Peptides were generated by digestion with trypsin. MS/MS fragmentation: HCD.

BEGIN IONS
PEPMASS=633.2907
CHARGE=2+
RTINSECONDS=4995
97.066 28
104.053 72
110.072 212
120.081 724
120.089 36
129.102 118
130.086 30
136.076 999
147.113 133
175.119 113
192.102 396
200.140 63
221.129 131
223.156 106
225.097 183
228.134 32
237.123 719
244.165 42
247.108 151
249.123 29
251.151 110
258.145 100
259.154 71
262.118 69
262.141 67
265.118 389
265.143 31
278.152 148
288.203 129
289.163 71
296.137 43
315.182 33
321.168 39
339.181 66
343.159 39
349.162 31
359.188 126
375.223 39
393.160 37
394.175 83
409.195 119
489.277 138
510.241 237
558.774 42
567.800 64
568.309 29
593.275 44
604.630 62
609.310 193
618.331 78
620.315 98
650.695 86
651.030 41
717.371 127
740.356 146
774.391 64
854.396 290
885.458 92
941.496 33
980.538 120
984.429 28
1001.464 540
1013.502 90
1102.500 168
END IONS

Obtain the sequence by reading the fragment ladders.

The precursor appears at m/z 633.2907 with charge 2+; its neutral mass is 1264.567 Da.

From a start of water plus a proton (19.018), the y ions read from the C-terminal end:
y1 147.113: +128.095 = K
y2 278.152: +131.039 = M
y3 409.195: +131.043 = M
y4 510.241: +101.046 = T
y5 609.310: +99.069 = V
y6 740.356: +131.046 = M
y7 854.396: +114.040 = N
y8 1001.464: +147.068 = F
y9 1102.500: +101.036 = T
Final y -> MH+: 163.07 = Y

YTFNMVTMMK matches; calculated mass 1264.565 Da.

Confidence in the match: confident
Marked peaks: 147.113: y1; 278.152: y2; 409.195: y3; 510.241: y4; 609.310: y5; 740.356: y6; 854.396: y7; 1001.464: y8; 1102.500: y9; 265.118: b2; 129.102: y1-H2O; 130.086: y1-NH3; 984.429: y8-NH3; 247.108: b2-H2O; 394.175: b3-H2O; 237.123: a2; 221.129: int(TF-CO); 249.123: int(TF); 262.118: int(FN); 393.160: int(FNM); 104.053: imm. M; 120.081: imm. F; 136.076: imm. Y
Apparently also in the isolation window: SHAVGTAGDMHTLLPGHGALASGFTGPMSLGGR, 5+, precursor 632.91. Ions: 175.119: y1; 225.097: b2; 289.163: y3; 296.137: b3; 489.277: y5; 620.315: y6; 717.371: y7; 774.391: y8